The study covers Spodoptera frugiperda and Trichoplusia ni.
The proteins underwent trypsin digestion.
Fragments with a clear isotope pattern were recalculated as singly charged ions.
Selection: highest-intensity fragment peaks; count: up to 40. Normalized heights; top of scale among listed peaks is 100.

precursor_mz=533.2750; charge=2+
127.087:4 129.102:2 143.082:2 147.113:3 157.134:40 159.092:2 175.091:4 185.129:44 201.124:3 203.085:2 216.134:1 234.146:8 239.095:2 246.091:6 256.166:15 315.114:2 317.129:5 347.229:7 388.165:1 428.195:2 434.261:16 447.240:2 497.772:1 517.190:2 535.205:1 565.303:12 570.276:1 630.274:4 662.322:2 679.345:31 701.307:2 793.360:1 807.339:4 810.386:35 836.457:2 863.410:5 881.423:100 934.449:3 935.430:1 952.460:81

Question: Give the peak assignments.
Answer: 147.113 (y1), 234.146 (y2), 347.229 (y3), 434.261 (y4), 565.303 (y5), 679.345 (y6), 810.386 (y7), 881.423 (y8), 952.460 (y9), 185.129 (b2), 256.166 (b3), 129.102 (y1-H2O), 216.134 (y2-H2O), 662.322 (y6-NH3), 793.360 (y7-NH3), 863.410 (y8-H2O), 934.449 (y9-H2O), 935.430 (y9-NH3), 701.307 (b7-H2O), 157.134 (a2), 143.082 (int(AA)), 175.091 (int(AM-CO)), 201.124 (int(SL)), 203.085 (int(AM)), 246.091 (int(MN)), 317.129 (int(AMN)), 388.165 (int(AAMN))

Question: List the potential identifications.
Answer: IAAMNMSLSK (99%)